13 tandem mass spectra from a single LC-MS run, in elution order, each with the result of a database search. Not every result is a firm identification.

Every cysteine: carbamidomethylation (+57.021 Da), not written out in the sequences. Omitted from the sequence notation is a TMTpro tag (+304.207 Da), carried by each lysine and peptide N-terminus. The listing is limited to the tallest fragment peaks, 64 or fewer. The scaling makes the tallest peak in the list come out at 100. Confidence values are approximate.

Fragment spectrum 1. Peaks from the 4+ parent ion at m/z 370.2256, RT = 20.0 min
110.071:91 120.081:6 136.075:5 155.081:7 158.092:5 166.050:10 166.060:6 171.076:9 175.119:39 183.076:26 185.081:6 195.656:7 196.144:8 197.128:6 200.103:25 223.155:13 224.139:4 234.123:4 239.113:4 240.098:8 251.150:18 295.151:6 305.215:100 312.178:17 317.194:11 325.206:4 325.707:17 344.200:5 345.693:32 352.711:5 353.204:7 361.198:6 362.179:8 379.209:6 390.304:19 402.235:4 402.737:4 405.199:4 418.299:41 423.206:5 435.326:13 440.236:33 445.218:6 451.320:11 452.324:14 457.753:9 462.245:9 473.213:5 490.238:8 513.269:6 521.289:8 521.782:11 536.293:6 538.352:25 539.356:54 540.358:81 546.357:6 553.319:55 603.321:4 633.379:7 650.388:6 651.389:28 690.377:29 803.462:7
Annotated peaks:
110.071,imm. H
158.092,y(1)-NH3
175.119,y(1)
295.151,y(2)-NH3
305.215,whole tag
312.178,y(2)
345.693,y(5) 2+
379.209,internal QLH
390.304,a(1)
402.235,y(6) 2+
402.737,y(6) 2+ iso1
418.299,b(1)
423.206,y(3)-NH3
440.236,y(3)
457.753,y(7)-NH3 2+
521.782,y(8)-NH3 2+
536.293,y(4)-NH3
546.357,b(2)
553.319,y(4)
690.377,y(5)
803.462,y(6)
Candidate: LQQLHLQHR isolated at M+1 (prob. 99%)

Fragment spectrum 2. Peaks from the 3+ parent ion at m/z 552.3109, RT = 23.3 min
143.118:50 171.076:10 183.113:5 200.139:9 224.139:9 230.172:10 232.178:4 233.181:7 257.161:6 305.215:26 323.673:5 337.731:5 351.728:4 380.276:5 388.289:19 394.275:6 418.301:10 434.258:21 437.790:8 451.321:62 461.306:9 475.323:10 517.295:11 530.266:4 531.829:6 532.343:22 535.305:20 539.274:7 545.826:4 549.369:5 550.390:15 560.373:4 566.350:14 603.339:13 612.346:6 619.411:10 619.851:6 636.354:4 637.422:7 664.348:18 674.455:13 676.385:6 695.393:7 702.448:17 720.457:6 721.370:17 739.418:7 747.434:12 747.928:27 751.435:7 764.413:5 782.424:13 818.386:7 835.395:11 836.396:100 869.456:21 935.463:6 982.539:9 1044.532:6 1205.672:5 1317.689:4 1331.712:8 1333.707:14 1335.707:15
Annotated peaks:
305.215,whole tag
351.728,y(4)-H2O 2+
434.258,b(1)
451.321,y(1)
517.295,b(2)-H2O
535.305,b(2)
550.390,y(2)
619.411,y(3)-H2O
636.354,a(3)
637.422,y(3)
664.348,b(3)
702.448,y(4)-H2O
720.457,y(4)
721.370,b(4)
818.386,b(5)-H2O
836.396,b(5)
935.463,b(6)
Candidate: ETEGDVT(-h2o)SVK (prob. 80%); alternatively ETEGDVTS(-h2o)VK (prob. 10%)

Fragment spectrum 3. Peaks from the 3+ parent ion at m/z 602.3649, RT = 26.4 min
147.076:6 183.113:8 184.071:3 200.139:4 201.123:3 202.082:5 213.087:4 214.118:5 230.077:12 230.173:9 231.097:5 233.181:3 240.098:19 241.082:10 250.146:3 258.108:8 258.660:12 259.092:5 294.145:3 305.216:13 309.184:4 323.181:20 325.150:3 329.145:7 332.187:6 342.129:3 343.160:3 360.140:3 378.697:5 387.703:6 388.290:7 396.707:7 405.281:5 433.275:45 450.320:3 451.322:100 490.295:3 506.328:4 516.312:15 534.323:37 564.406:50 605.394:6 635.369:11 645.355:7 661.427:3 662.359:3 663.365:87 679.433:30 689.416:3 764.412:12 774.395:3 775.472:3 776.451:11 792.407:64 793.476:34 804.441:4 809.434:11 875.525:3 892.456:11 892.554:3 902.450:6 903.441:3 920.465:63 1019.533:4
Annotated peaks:
213.087,internal TE-H2O
231.097,internal TE
241.082,internal EE-H2O
259.092,internal EE
305.216,whole tag
342.129,internal TEE-H2O
360.140,internal TEE
405.281,a(1)
433.275,b(1)
451.322,y(1)
506.328,a(2)
516.312,b(2)-H2O
534.323,b(2)
635.369,a(3)
645.355,b(3)-H2O
663.365,b(3)
764.412,a(4)
774.395,b(4)-H2O
792.407,b(4)
Candidate: QTEEKEK isolated at M+1 (prob. 90%)

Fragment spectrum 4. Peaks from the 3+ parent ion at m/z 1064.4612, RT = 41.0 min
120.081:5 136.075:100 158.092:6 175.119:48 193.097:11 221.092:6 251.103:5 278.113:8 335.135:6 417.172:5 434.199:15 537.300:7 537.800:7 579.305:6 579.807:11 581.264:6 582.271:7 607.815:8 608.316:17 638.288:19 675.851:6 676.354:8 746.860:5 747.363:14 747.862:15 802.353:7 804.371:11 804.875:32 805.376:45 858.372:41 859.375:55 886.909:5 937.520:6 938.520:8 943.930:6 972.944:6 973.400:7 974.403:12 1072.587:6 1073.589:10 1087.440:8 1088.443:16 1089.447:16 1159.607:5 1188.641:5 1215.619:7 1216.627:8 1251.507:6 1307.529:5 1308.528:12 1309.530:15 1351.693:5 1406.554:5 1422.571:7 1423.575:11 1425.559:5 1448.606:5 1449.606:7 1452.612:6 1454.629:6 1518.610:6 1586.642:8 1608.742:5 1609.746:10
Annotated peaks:
120.081,imm. F
136.075,imm. Y
158.092,y(1)-NH3
175.119,y(1)
278.113,internal YGG
335.135,internal YNG
417.172,y(4)-NH3
434.199,y(4)
579.305,b(9) 2+
581.264,y(5)
607.815,b(10) 2+
638.288,y(6)
746.860,b(12) 2+
804.371,b(13) 2+
858.372,y(8)
937.520,b(7)
973.400,y(9)
1087.440,y(10)
1307.529,y(12)
Candidate: R(me)GAYGGGYGGYDDYNGYNDGYGFGSDR (prob. 80%); alternatively other (prob. 20%)

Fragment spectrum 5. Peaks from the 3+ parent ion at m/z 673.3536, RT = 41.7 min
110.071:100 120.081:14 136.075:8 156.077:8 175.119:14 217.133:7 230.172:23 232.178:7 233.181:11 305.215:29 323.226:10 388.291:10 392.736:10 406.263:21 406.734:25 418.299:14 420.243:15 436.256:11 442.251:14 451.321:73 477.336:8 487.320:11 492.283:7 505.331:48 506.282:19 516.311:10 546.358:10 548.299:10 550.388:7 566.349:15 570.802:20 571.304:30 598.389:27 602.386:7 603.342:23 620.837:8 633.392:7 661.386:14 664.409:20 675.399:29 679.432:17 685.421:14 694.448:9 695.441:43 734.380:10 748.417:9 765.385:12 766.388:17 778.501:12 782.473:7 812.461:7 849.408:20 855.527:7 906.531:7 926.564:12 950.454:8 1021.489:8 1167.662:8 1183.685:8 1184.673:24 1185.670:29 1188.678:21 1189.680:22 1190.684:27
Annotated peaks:
120.081,imm. F
305.215,whole tag
451.321,y(1)
516.311,b(2)
598.389,y(2)
603.342,b(3)
695.441,y(3)
734.380,b(4)
782.473,y(4)
849.408,b(5)
950.454,b(6)
1021.489,b(7)
Candidate: PNSMDTANTSPFK (prob. 99%)

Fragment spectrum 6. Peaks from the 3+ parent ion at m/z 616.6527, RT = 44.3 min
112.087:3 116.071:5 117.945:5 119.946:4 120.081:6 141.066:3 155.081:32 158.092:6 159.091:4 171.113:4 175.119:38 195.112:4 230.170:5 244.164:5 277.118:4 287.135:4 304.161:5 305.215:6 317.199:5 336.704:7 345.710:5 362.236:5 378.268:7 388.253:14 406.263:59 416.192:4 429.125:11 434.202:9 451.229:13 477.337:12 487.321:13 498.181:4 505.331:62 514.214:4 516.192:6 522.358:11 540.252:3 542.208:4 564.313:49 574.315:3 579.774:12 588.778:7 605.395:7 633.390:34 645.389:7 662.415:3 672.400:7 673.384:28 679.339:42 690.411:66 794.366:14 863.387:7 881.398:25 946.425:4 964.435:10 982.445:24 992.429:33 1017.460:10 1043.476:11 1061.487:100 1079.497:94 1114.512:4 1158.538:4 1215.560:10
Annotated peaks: none
Candidate: unidentified

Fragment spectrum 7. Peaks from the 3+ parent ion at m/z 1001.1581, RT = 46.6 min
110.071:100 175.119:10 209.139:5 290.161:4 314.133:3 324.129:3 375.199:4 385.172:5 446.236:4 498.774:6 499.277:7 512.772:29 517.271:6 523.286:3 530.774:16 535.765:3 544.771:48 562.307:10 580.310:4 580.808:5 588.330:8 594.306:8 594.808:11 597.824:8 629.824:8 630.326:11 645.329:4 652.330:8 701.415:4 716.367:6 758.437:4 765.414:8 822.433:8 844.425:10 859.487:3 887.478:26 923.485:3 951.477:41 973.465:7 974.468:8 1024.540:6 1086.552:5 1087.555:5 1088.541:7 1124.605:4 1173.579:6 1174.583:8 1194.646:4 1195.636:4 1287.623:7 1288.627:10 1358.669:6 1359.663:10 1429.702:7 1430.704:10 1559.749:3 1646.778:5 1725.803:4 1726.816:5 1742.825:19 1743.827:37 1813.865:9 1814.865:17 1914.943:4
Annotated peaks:
110.071,imm. H
175.119,y(1)
314.133,internal PSE
324.129,internal GEH
375.199,y(3)
385.172,internal APSE
446.236,y(4)
517.271,y(5)
523.286,b(2)
535.765,b(7)-H2O 2+
544.771,b(7) 2+
588.330,b(3)-CH4SO
594.306,b(8) 2+
594.808,b(8) 2+ iso1
629.824,b(9) 2+
630.326,b(9) 2+ iso1
645.329,y(6)
652.330,b(3)
701.415,b(4)-CH4SO
716.367,y(7)
758.437,b(5)-CH4SO
765.414,b(4)
822.433,b(5)
844.425,y(8)
887.478,b(6)-CH4SO
923.485,a(6)
951.477,b(6)
973.465,y(9)
974.468,y(9) iso1
1024.540,b(7)-CH4SO
1086.552,y(10)
1087.555,y(10) iso1
1088.541,b(7)
1173.579,y(11)
1174.583,y(11) iso1
1194.646,b(9)-CH4SO
1287.623,y(12)
1288.627,y(12) iso1
1358.669,y(13)
1359.663,y(13) iso1
1429.702,y(14)
1430.704,y(14) iso1
1725.803,y(17)-NH3
1726.816,y(17)-NH3 iso1
1742.825,y(17)
1743.827,y(17) iso1
1813.865,y(18)
1814.865,y(18) iso1
Candidate: M(ox)AEIGEHVAPSEAANSLEQAQAAAER isolated at M+1 (prob. 80%); alternatively other (prob. 20%)

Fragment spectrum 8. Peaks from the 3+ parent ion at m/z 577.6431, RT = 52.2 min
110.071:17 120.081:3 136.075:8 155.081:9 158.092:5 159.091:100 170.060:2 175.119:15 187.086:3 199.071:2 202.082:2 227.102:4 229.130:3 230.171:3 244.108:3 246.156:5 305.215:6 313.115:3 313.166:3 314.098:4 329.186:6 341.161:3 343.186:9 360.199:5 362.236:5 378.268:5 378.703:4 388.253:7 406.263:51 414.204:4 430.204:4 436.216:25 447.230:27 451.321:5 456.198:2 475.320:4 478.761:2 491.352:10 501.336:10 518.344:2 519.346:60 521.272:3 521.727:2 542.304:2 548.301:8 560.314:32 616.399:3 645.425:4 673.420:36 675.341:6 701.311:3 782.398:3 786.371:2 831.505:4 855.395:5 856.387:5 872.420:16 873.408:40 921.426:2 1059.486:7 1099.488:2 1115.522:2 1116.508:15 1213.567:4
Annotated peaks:
155.081,internal PG
158.092,y(1)-NH3
159.091,imm. W
175.119,y(1)
199.071,internal T(-h2o)D
202.082,internal SN
229.130,y(2)-NH3
244.108,internal GW
246.156,y(2)
305.215,whole tag
313.115,internal NT(-h2o)D
341.161,internal PGW
360.199,y(3)
378.268,a(1)
406.263,b(1)
430.204,y(4)-NH3
447.230,y(4)
491.352,a(2)
501.336,b(2)-H2O
519.346,b(2)
542.304,y(5)-H2O
560.314,y(5)
616.399,b(3)
645.425,a(4)
673.420,b(4)
675.341,y(6)
855.395,y(8)-NH3
872.420,y(8)
1115.522,y(10)
Candidate: TLPGWNT(-h2o)DISNAR (prob. 85%); alternatively other (prob. 15%)

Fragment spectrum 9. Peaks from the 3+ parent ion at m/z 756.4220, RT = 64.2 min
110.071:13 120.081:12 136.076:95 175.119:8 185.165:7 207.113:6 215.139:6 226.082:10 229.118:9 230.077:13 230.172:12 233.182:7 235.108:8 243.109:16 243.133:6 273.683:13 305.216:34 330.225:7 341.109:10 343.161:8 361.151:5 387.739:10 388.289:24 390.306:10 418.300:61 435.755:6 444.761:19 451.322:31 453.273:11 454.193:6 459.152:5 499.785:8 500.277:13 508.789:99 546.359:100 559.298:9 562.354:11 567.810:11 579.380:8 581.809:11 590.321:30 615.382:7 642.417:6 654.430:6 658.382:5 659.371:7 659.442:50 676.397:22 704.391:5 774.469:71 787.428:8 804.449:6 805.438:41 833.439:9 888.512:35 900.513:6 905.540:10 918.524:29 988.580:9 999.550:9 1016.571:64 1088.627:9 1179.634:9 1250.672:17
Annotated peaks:
136.076,imm. Y
207.113,internal YA-CO
215.139,internal LE-CO
226.082,internal N(-nh3)Q
229.118,internal LD
230.077,internal DN
235.108,internal YA
243.109,internal NQ
243.133,internal LE
305.216,whole tag
343.161,internal LDN
390.306,a(1)
418.300,b(1)
451.322,y(1)
546.359,b(2)
562.354,y(2)-NH3
579.380,y(2)
642.417,b(3)-NH3
658.382,y(3)-H2O
659.371,y(3)-NH3
659.442,b(3)
676.397,y(3)
774.469,b(4)
787.428,y(4)-H2O
805.438,y(4)
888.512,b(5)
900.513,y(5)-H2O
918.524,y(5)
988.580,a(6)
999.550,b(6)-NH3
1016.571,b(6)
1088.627,y(7)
1179.634,b(7)
1250.672,b(8)
Candidate: LQLDNQYAVLEN(-nh3)QK (prob. 75%); alternatively other (prob. 25%)

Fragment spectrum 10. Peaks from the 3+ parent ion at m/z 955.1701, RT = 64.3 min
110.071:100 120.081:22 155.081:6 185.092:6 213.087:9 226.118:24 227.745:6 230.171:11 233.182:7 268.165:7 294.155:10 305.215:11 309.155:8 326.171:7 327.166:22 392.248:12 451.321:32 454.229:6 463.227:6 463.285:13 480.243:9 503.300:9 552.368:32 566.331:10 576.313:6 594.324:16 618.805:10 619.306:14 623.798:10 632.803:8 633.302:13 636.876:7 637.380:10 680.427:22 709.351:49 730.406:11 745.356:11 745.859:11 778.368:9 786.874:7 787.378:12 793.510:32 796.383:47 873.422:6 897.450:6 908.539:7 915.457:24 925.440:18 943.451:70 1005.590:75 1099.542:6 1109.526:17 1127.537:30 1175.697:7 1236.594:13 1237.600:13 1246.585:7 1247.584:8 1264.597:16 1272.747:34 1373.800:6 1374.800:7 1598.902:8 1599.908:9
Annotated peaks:
110.071,imm. H
120.081,imm. F
155.081,internal PG
185.092,internal PS
213.087,internal PD
226.118,internal PQ
268.165,internal PGL
305.215,whole tag
309.155,internal PQT-H2O
326.171,internal LPD
327.166,internal PQT
392.248,b(1)
451.321,y(1)
454.229,internal PDLQ
463.285,b(2)
480.243,internal PGLPD
503.300,y(6) 2+
552.368,y(2)
566.331,a(3)
576.313,b(3)-H2O
594.324,b(3)
623.798,b(9)-H2O 2+
632.803,b(9) 2+
633.302,b(9) 2+ iso1
636.876,y(9) 2+
637.380,y(9) 2+ iso1
680.427,y(3)
709.351,b(4)
745.356,b(11) 2+
745.859,b(11) 2+ iso1
778.368,b(5)-H2O
786.874,b(12)-H2O 2+
787.378,b(12)-H2O 2+ iso1
793.510,y(4)
796.383,b(5)
908.539,y(5)
915.457,a(6)
925.440,b(6)-H2O
943.451,b(6)
1005.590,y(6)
1099.542,a(8)
1109.526,b(8)-H2O
1127.537,b(8)
1175.697,y(8)
1236.594,a(9)
1237.600,a(9) iso1
1246.585,b(9)-H2O
1247.584,b(9)-H2O iso1
1264.597,b(9)
1272.747,y(9)
1373.800,y(10)
1374.800,y(10) iso1
1598.902,y(12)
1599.908,y(12) iso1
Candidate: SAMDSFPSHPQTPGLPDLQTK isolated at M+1 (prob. 90%)

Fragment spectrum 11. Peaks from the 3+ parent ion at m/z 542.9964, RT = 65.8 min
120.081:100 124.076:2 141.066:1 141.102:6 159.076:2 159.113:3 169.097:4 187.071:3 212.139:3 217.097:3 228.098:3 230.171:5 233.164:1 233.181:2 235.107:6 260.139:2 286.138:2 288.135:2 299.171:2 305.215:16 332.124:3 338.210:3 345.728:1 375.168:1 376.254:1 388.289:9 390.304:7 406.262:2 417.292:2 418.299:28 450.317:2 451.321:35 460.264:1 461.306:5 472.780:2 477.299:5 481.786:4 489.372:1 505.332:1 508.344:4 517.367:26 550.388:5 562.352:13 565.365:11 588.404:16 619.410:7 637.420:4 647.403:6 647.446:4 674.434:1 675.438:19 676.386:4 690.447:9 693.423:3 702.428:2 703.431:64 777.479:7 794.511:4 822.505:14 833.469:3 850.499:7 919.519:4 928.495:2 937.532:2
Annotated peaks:
120.081,imm. F
141.066,internal AS(-h2o)
141.102,internal S(-h2o)V-CO
159.076,internal SA
169.097,internal S(-h2o)V
187.071,internal AD
217.097,internal FS-H2O
228.098,internal SAS(-h2o)
235.107,internal FS
286.138,internal VAD
305.215,whole tag
345.728,y(4) 2+
375.168,internal FSAS(-h2o)
390.304,a(1)
418.299,b(1)
451.321,y(1)
489.372,a(2)
517.367,b(2)
550.388,y(2)
588.404,b(3)
619.410,y(3)
675.438,a(4)
690.447,y(4)
703.431,b(4)
777.479,y(5)
822.505,a(5)
850.499,b(5)
919.519,b(6)-H2O
937.532,b(6)
Candidate: IVADFSAS(-h2o)VK (prob. 70%); alternatively IVADFS(-h2o)ASVK (prob. 15%); alternatively other (prob. 15%)

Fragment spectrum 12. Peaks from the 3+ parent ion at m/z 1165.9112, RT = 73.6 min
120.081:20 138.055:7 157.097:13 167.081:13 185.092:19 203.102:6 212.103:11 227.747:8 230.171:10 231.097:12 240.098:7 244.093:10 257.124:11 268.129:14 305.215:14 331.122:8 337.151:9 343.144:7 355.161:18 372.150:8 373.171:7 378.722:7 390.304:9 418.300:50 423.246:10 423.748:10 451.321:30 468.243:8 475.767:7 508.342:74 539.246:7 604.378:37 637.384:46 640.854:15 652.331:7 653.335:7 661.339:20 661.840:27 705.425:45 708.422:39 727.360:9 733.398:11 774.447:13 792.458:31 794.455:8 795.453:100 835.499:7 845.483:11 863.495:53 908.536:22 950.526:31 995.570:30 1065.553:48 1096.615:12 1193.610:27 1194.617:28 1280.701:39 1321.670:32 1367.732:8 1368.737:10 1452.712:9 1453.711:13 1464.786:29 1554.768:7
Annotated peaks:
120.081,imm. F
157.097,internal PS-CO
167.081,internal PS-H2O
185.092,internal PS
203.102,internal TE-CO
212.103,internal NP
231.097,internal TE
244.093,internal DQ
257.124,internal QQ
305.215,whole tag
331.122,internal SDQ
372.150,internal DQQ
373.171,internal SPST
390.304,a(1)
418.300,b(1)
451.321,y(1)
508.342,y(2)
604.378,b(2)
637.384,y(3)
640.854,y(10) 2+
705.425,b(3)
708.422,y(4)
774.447,b(4)-H2O
792.458,b(4)
795.453,y(5)
835.499,a(5)
845.483,b(5)-H2O
863.495,b(5)
908.536,y(6)
950.526,b(6)
995.570,y(7)
1065.553,b(7)
1096.615,y(8)
1193.610,b(8)
1194.617,b(8) iso1
1280.701,y(10)
1321.670,b(9)
1367.732,y(11)
1368.737,y(11) iso1
1452.712,b(10)
1453.711,b(10) iso1
1464.786,y(12)
Candidate: LWTSASDQQMTEFSNPSPSTSISAEGK isolated at M+1 (prob. 55%); alternatively LWTSASDQQMTEFSN(deam)PSPSTSISAEGK (prob. 30%)

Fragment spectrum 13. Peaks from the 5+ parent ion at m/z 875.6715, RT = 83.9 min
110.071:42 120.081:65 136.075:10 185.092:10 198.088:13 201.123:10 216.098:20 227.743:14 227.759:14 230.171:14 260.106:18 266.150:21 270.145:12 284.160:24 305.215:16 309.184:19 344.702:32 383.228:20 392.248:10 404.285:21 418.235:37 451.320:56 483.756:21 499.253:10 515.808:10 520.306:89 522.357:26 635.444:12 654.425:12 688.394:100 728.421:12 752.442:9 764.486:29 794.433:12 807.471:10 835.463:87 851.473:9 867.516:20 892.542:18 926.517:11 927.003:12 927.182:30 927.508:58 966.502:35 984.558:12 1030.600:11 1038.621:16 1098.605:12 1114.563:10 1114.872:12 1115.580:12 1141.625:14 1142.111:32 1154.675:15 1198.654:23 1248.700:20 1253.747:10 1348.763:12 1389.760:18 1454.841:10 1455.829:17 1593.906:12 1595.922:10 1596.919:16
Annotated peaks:
110.071,imm. H
120.081,imm. F
185.092,internal PS
198.088,internal QS-H2O
201.123,internal SL
216.098,internal QS
260.106,internal MQ
266.150,internal PSV-H2O
284.160,internal PSV
305.215,whole tag
383.228,internal PSVV
392.248,b(1)
451.320,y(1)
520.306,b(2)
522.357,y(2)
635.444,y(3)
688.394,b(4)
728.421,y(10) 2+
764.486,y(4)
807.471,a(5)
835.463,b(5)
927.508,y(13) 2+
966.502,b(6)
1030.600,y(6)
1098.605,y(17) 2+
1141.625,y(7)-NH3
1142.111,y(18) 2+
1198.654,y(19) 2+
1389.760,y(23) 2+
1455.829,y(10)
Candidate: SQPAFMQSSLSQPSVVLSGTAIHNFPTVQHQ(deam)ELAK (prob. 45%); alternatively SQPAFMQSSLSQPSVVLSGTAIHNFPTVQ(deam)HQELAK (prob. 5%); alternatively SQPAFMQSSLSQPSVVLSGTAIHN(deam)FPTVQHQELAK (prob. 5%); alternatively other (prob. 45%)

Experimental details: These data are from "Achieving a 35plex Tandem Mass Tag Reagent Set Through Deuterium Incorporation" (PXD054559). Species sampled: Homo sapiens. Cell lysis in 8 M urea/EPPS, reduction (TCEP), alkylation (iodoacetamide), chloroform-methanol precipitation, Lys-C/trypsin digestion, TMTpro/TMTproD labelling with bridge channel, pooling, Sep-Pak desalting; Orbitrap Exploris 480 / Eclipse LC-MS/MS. The sample: material: cells. Enzyme: trypsin. Fragmentation | HCD.